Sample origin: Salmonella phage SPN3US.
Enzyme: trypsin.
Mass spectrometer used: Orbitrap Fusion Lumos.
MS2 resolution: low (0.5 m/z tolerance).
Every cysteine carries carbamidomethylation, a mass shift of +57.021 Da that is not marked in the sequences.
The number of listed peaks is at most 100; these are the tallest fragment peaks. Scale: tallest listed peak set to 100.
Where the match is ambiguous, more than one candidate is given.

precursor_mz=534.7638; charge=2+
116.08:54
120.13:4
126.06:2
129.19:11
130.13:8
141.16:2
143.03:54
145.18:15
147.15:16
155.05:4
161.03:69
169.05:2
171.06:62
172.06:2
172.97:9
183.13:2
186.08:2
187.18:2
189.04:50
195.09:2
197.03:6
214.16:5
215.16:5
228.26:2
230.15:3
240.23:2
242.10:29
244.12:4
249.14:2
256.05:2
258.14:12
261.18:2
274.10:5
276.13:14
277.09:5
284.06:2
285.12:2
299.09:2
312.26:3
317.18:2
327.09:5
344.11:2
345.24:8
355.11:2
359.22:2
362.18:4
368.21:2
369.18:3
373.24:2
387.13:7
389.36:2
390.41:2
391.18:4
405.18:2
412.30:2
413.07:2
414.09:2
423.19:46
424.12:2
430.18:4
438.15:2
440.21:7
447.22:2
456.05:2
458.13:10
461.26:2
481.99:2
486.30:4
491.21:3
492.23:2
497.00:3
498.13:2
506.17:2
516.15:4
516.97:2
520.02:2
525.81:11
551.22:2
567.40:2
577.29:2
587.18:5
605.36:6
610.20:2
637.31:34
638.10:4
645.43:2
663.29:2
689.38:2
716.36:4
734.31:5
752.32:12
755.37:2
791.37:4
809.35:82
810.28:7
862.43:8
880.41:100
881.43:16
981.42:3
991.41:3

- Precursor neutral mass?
  By the relation M = (m/z − 1.00728) × 2, M is 1067.513 Da.

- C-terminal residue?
  Lysine, i.e. K.

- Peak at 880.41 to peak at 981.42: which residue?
  The residue mass of threonine (T) is 101.05, which matches the gap of 101.01.

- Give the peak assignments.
  147.15  y1 +K
276.13  y2 +E
423.19  y3 +F
637.31  y5 +TL
752.32  y6 +D
809.35  y7 +G
880.41  y8 +A
981.42  y9 +T
491.21  y9++
189.04  b2 +ST
129.19  y1-H2O
258.14  y2-H2O
734.31  y6-H2O
791.37  y7-H2O
862.43  y8-H2O
171.06  b2-H2O
242.10  b3-H2O
299.09  b4-H2O
414.09  b5-H2O
161.03  a2
525.81  precursor-H2O++
120.13  immonium F
424.12  y3 isotope
810.28  y7 isotope
881.43  y8 isotope

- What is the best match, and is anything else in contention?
  - STAGDTLFEK: 99%

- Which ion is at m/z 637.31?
  The annotation at m/z 637.31 is y5, which stands for the last 5 residues (TLFEK), charge 1+.

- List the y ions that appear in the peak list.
  y1, y2, y3, y5, y6, y7, y8 and y9.